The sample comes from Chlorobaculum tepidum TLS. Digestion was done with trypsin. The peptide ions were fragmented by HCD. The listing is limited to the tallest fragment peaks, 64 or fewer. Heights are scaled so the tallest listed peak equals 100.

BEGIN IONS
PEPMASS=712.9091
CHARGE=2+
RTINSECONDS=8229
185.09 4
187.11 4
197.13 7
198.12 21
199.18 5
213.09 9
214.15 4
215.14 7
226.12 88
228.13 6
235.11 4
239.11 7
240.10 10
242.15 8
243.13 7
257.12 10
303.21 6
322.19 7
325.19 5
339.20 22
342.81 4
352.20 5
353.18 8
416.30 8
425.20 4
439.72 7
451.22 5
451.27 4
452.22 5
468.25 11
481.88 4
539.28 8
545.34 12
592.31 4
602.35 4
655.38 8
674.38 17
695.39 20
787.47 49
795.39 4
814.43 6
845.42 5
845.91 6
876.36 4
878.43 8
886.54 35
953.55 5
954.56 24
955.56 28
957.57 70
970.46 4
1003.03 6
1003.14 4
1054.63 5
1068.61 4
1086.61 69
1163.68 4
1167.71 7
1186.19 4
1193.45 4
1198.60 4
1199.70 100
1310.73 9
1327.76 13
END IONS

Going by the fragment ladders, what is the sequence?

The precursor ion (m/z 712.9091, charge 2+) has a neutral mass of 1423.804 Da.

y series, reading in from the C-terminus, initial value water plus a proton (19.018):
y2 303.21: +284.19 = possibly K + R (order not shown)
y3 416.30: +113.09 = L/I
y4 545.34: +129.04 = E
y5 674.38: +129.04 = E
y6 787.47: +113.09 = L/I
y7 886.54: +99.07 = V
y8 957.57: +71.03 = A
y9 1086.61: +129.04 = E
y10 1199.70: +113.09 = L/I
y11 1327.76: +128.06 = Q
Remaining mass between the last y ion and MH+: 97.05 = P

b ladder (N-terminus first), start = proton (1.007):
b2 226.12: +225.11 = possibly P + Q (order not shown)
b3 339.20: +113.08 = L/I
b4 468.25: +129.05 = E
b5 539.28: +71.03 = A

Reading, N- to C-terminus: PQLEAVLEEL{284.19} (unresolved stretches are given as masses). L = Leu or Ile.

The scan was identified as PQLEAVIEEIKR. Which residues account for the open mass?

Gap 284.19 -> KR (284.196)
Its calculated mass is 1423.803 Da, and the precursor gives 1423.804.

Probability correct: 0.99
Peak labels: 303.21 y(2) | 416.30 y(3) | 545.34 y(4) | 674.38 y(5) | 787.47 y(6) | 886.54 y(7) | 957.57 y(8) | 1086.61 y(9) | 1199.70 y(10) | 1327.76 y(11) | 226.12 b(2) | 339.20 b(3) | 468.25 b(4) | 539.28 b(5) | 1068.61 y(9)-H2O | 1310.73 y(11)-NH3 | 655.38 y(11)-H2O^2+ | 451.22 b(4)-NH3 | 198.12 a(2) | 214.15 QL-CO internal | 215.14 LE-CO internal | 242.15 QL internal | 243.13 LE internal